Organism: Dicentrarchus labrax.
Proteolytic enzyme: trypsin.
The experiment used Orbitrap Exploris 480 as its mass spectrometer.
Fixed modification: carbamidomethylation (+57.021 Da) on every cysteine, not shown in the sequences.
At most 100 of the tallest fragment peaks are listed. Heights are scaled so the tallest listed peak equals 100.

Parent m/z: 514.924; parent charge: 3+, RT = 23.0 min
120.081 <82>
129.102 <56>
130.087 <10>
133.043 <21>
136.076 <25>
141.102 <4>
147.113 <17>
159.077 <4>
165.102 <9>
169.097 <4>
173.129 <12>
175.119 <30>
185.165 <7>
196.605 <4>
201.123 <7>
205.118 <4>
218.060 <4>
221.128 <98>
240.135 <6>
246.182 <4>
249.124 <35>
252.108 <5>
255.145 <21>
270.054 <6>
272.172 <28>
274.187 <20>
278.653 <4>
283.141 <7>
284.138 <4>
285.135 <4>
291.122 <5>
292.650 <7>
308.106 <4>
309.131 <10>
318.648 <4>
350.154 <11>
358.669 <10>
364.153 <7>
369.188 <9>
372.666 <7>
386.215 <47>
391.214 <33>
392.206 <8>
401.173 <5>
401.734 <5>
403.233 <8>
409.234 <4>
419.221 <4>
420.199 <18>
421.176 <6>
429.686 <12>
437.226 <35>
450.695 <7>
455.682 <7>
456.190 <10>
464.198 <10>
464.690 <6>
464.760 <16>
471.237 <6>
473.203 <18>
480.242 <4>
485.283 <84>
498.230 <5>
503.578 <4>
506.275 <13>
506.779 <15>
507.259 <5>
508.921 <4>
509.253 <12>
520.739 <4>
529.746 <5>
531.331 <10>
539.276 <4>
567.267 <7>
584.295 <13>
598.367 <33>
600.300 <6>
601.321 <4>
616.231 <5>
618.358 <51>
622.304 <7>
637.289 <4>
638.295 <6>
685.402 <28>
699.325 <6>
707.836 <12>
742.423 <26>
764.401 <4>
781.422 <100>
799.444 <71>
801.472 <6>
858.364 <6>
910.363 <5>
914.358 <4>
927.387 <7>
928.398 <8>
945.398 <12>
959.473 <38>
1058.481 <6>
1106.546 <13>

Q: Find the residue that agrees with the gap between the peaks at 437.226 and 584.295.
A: The distance between the peaks is 147.069, which fits the residue mass of phenylalanine (F), 147.068.

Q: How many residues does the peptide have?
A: Residue count: 14.

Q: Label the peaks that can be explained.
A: 175.119 [y1] | 272.172 [y2] | 386.215 [y3] | 485.283 [y4] | 598.367 [y5] | 685.402 [y6] | 742.423 [y7] | 799.444 [y8] | 959.473 [y9] | 480.242 [y9(2+)] | 1106.546 [y10] | 622.304 [y11(2+)] | 707.836 [y13(2+)] | 437.226 [b4] | 584.295 [b5] | 292.650 [b5(2+)] | 372.666 [b6(2+)] | 401.173 [b7(2+)] | 858.364 [b8] | 429.686 [b8(2+)] | 945.398 [b9] | 473.203 [b9(2+)] | 1058.481 [b10] | 529.746 [b10(2+)] | 255.145 [y2-NH3] | 369.188 [y3-NH3] | 471.237 [y9-H2O(2+)] | 699.325 [y13-NH3(2+)] | 169.097 [b2-NH3] | 283.141 [b3-NH3] | 420.199 [b4-NH3] | 567.267 [b5-NH3] | 284.138 [b5-NH3(2+)] | 364.153 [b6-NH3(2+)] | 421.176 [b8-NH3(2+)] | 927.387 [b9-H2O] | 464.198 [b9-H2O(2+)] | 464.690 [b9-NH3(2+)] | 520.739 [b10-H2O(2+)] | 409.234 [a4] | 508.921 [parent-H2O(3+)] | 509.253 [parent-NH3(3+)] | 173.129 [int SL-CO] | 201.123 [int SL] | 218.060 [int CG] | 252.108 [int NH] | 285.135 [int HF] | 308.106 [int FC] | 309.131 [int GNH] | 120.081 [imm. F] | 133.043 [imm. C(cam)] | 928.398 [b9-H2O iso1]

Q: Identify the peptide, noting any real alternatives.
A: KGNHFCGGSLVNPR
Chance of being right: 0.99

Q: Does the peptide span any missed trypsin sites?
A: 1, located after K1.